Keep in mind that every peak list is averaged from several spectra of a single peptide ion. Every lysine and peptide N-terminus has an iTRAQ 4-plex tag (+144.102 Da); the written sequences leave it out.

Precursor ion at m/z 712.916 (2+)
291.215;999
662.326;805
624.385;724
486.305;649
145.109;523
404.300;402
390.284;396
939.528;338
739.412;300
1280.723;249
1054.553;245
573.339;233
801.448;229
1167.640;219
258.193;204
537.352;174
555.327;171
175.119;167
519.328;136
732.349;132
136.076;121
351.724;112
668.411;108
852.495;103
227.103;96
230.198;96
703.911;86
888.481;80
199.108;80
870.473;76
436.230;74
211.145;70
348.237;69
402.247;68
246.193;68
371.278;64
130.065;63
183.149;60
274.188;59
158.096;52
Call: IIDSIDSFVK
Estimated confidence: secure
Other contenders: nothing close
Bond coverage: 9 of 9 | Stretches of unproven order: none
Assignments: 145.109 (intact tag), 230.198 (a1), 258.193 (b1), 274.188 (y1-NH3), 291.215 (y1), 371.278 (b2), 390.284 (y2), 486.305 (b3), 537.352 (y3), 555.327 (b4-H2O), 573.339 (b4), 624.385 (y4), 668.411 (b5-H2O), 703.911 (prec-H2O++), 739.412 (y5), 801.448 (b6), 852.495 (y6), 870.473 (b7-H2O), 888.481 (b7), 939.528 (y7), 1054.553 (y8), 1167.640 (y9)

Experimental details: Sample source (organism): Plasmodium falciparum. Method used for fragmentation: HCD.